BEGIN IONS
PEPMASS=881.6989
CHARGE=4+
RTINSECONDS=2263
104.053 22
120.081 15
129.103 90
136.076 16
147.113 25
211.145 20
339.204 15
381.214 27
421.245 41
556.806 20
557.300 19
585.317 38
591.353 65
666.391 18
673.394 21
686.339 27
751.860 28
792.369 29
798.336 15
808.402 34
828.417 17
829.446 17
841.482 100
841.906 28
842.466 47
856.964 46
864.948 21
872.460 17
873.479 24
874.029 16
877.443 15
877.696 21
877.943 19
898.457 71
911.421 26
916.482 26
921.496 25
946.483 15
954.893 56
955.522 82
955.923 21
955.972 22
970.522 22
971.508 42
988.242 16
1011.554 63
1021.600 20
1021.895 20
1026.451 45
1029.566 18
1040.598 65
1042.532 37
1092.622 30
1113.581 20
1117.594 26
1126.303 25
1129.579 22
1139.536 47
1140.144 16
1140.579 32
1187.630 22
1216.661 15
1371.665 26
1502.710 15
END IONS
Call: GAMTNHWIDLKNSDVILIMGSNAAENHPISFK, 99%
Mods: none; Formula: C155H243N43O47S2; Mass error: +7.9 ppm; Intensity explained: 48%; Cleavages seen: 17 of 31; Species: Nitratidesulfovibrio vulgaris
Ions assigned:
mz,ion
104.053,immonium M
120.081,immonium F
129.103,y(1)-H2O
147.113,y(1)
211.145,PI internal
381.214,y(3)
591.353,y(5)
686.339,y(13)²⁺
751.860,y(14)²⁺
792.369,b(14)²⁺
798.336,b(7)
808.402,y(15)²⁺
841.906,b(15)²⁺
842.466,y(7)
864.948,y(16)²⁺
877.443,precursor-NH3⁴⁺
877.696,precursor-NH3⁴⁺ isotope
877.943,precursor-NH3⁴⁺ 2nd isotope
898.457,b(16)²⁺
911.421,b(8)
921.496,y(17)²⁺
946.483,b(17)-NH3²⁺
971.508,y(8)
1026.451,b(9)
1042.532,y(9)
1113.581,y(10)
1139.536,b(10)
1140.579,b(21)-NH3²⁺
1371.665,y(13)
1502.710,y(14)

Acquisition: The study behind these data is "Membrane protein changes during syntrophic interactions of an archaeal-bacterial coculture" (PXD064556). The study covers Nitratidesulfovibrio vulgaris str. Hildenborough and Methanococcus maripaludis S2. Sample details: material: whole cells; medium: CCMA medium, anaerobic, 37 °C; time: stationary phase. Peptides were produced with trypsin as the protease. Instrument and fragmentation method: Orbitrap Exploris 480, HCD.